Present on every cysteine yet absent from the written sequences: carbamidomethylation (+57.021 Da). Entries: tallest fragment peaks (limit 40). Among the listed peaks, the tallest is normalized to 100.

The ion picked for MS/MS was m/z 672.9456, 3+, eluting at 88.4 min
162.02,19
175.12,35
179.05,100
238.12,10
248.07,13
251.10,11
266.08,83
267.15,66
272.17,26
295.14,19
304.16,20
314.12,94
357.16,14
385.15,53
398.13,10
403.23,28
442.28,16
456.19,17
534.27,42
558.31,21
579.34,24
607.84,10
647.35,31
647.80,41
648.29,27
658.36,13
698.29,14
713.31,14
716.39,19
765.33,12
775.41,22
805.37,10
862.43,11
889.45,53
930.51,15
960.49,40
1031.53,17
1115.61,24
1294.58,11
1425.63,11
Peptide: YEHTPHPVEFGMYYSC
Chance of being right: 0.90
PTMs: only the fixed ones
Formula: C92H121N21O27S2
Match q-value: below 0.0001
Observed mass: 2015.815 Da
Annotation:
y1	179.05
y2	266.08
b6	765.33
b11	1294.58
b11^2	647.80
b12	1425.63
b12^2	713.31
y2-H2O	248.07

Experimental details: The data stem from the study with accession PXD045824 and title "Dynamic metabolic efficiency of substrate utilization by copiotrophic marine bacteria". Species listed for the study: Alteromonas macleodii and Ruegeria pomeroyi DSS-3. The sample: strain: DSS-3; material: cells; medium: acetate. The proteins were cleaved with trypsin. Instrument: Orbitrap Fusion.